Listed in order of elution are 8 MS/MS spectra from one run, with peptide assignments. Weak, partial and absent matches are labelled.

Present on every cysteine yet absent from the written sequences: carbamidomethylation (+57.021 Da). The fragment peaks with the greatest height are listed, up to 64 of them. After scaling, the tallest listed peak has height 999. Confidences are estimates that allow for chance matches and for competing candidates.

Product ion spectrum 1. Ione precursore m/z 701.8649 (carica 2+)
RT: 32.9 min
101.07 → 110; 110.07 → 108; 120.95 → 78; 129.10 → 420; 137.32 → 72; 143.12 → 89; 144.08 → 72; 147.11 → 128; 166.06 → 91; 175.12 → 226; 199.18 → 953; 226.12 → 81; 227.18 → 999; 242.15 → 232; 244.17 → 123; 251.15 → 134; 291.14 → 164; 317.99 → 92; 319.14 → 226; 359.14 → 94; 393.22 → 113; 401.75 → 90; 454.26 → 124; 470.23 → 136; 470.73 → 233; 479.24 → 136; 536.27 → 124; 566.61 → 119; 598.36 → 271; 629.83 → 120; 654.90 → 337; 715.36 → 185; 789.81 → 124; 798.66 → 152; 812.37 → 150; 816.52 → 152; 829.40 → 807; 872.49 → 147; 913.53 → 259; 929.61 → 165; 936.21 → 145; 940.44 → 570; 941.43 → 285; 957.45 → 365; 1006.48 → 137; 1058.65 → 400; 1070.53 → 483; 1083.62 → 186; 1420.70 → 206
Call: unknown

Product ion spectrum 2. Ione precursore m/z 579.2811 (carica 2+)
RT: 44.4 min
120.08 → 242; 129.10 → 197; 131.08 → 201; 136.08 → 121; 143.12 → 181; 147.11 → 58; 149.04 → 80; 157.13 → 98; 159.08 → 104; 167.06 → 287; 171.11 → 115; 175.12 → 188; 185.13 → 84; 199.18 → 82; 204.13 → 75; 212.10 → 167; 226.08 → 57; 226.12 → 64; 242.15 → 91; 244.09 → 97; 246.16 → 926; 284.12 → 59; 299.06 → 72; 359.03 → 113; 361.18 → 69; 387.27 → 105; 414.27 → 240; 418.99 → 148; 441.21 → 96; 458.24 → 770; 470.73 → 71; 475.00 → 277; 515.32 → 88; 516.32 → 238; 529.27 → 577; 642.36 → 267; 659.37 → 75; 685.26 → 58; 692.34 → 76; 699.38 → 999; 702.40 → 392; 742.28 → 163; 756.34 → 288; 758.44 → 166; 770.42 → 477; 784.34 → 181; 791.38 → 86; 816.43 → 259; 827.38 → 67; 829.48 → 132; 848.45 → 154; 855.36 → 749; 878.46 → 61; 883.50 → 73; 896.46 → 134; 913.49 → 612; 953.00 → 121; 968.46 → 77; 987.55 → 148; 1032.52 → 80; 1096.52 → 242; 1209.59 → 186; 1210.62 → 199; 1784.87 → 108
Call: EDPNWEIVR 0.90
Assignments:
mz,ion
175.12,y1
387.27,y3
516.32,y4
702.40,y5
816.43,y6
896.46,y7-NH3
913.49,y7
Probable co-eluting peptide: IDDHM[+15.9949]GVALAGLAPDAR (3+, m/z 579.96): y2 246.16, y3 361.18, y4 458.24, y5 529.27, y6 642.36, y7 699.38, y8 770.42, b7 784.34, b8 855.36, y9 883.50, b9 968.46, b11 1096.52, b12 1209.59

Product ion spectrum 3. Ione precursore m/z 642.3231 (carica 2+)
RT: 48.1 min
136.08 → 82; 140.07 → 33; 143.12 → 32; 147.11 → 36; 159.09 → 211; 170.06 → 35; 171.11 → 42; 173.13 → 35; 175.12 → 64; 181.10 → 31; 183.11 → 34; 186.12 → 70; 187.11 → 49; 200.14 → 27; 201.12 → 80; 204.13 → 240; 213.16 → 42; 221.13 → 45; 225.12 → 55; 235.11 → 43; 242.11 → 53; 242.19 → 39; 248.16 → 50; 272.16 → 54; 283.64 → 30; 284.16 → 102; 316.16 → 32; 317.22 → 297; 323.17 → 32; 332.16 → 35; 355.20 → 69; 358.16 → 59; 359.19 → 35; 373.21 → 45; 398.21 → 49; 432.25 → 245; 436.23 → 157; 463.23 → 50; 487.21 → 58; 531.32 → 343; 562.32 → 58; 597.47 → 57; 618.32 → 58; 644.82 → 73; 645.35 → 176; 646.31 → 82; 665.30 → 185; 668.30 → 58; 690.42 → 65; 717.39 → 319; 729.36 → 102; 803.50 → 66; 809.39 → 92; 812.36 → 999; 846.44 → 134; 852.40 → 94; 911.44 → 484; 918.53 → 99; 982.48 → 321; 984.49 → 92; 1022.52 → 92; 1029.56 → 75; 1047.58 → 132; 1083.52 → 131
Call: NFSRFAEDIGK 0.75; else none of these 0.25
Assignments:
mz,ion
147.11,y1
186.12,y2-H2O
187.11,y2-NH3
204.13,y2
317.22,y3
432.25,y4
852.40,b7
1022.52,y9

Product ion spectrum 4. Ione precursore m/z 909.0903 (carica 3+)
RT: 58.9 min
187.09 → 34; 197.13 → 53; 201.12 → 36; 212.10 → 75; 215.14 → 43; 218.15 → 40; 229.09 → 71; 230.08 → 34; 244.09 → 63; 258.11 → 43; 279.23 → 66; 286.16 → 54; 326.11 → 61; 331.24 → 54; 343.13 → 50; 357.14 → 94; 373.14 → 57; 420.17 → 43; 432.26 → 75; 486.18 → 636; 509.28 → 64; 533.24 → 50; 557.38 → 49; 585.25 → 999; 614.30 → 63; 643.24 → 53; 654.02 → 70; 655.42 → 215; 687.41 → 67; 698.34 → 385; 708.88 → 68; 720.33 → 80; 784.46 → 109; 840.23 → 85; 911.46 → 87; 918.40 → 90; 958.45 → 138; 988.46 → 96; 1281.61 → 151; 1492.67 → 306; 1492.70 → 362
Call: NNNYQGNLITTPNSDNDYNLELAK 0.90
Assignments:
mz,ion
201.12,y2-NH3
218.15,y2
229.09,b2
326.11,b3-NH3
331.24,y3
343.13,b3
687.41,y6
918.40,b8
1281.61,y11
1492.70,y13

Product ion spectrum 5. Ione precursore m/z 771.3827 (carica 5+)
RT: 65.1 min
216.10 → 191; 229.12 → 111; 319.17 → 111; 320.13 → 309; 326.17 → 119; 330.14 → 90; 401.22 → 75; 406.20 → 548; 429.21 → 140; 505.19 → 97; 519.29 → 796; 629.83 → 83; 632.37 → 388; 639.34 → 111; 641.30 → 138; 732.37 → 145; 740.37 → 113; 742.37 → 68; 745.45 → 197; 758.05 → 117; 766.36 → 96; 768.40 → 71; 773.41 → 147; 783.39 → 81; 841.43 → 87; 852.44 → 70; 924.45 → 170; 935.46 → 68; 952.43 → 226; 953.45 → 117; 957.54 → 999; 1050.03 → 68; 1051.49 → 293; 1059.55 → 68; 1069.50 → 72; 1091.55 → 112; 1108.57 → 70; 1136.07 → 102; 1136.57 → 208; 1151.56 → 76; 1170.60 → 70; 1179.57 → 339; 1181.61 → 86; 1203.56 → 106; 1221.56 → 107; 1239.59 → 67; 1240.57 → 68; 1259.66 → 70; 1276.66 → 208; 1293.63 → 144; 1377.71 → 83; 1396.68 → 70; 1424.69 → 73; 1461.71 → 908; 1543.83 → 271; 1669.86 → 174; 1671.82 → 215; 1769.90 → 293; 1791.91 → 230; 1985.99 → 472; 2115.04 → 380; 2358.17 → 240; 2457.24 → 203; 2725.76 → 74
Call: unknown

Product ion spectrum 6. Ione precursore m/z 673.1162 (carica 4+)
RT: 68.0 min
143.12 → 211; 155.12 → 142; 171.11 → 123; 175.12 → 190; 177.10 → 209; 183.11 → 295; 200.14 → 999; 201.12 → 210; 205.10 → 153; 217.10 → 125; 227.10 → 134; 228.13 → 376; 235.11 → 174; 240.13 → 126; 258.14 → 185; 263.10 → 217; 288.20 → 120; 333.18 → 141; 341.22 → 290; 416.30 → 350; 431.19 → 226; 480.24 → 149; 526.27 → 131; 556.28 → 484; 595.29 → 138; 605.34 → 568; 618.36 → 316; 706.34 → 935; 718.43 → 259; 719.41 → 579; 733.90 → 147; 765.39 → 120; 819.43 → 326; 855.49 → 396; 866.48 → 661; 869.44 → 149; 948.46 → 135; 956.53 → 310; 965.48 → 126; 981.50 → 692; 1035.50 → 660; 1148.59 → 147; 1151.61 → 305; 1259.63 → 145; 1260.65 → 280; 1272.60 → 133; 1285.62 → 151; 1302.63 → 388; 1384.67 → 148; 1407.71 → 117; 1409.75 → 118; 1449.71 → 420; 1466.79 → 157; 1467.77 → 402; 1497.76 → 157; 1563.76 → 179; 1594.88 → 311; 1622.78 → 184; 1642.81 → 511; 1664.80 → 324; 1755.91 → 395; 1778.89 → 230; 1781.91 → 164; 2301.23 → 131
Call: GLIGPGNLQM[+15.9949]IK[+42.0106]PENLTHIFVSPR 0.70; else GLIGP[+15.9949]GNLQMIK[+42.0106]PENLTHIFVSPR 0.10; else [+42.0106]-GLIGPGNLQM[+15.9949]IKPENLTHIFVSPR 0.10
Localization is not certain.
Assignments, assuming the first:
mz,ion
143.12,a2
171.11,b2
175.12,y1
341.22,b4
605.34,y5
718.43,y6
855.49,y7
956.53,y8
1409.75,y12

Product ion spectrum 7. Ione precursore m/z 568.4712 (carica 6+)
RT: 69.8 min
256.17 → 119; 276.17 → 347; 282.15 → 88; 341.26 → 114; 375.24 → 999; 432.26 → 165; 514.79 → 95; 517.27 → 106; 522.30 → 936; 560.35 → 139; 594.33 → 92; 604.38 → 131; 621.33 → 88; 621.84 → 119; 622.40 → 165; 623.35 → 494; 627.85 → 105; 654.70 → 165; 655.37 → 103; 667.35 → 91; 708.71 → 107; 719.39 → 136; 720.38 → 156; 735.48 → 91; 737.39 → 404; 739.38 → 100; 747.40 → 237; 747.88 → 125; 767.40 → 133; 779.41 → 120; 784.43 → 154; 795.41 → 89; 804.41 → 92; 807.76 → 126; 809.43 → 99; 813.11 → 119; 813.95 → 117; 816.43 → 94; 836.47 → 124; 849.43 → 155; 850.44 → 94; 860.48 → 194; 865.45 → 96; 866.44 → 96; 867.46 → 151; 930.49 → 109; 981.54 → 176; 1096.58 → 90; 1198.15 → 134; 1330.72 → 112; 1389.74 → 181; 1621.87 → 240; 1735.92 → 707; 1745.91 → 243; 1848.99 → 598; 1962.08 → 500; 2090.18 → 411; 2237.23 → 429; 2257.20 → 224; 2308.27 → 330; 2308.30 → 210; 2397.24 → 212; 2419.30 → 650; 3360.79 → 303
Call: none found

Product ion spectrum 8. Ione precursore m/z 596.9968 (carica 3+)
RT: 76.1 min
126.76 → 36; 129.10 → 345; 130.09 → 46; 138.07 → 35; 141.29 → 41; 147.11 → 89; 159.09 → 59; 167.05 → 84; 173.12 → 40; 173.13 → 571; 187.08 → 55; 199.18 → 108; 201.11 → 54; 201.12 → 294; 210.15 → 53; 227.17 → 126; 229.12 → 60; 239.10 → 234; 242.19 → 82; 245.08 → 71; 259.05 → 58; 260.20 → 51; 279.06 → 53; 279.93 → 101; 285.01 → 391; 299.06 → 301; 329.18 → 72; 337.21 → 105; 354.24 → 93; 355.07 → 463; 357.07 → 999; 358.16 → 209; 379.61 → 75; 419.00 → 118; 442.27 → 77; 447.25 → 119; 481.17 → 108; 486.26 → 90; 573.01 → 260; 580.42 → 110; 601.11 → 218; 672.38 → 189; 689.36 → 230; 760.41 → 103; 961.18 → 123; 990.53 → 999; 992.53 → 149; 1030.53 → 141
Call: no confident match

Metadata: organism=Candida albicans. Sample conditions: strain: T0; genotype: wild type; material: cells; medium: YPD; time: exponential phase (OD 1.0-1.5). Protease used: trypsin. Measurements were performed with Q Exactive as the instrument.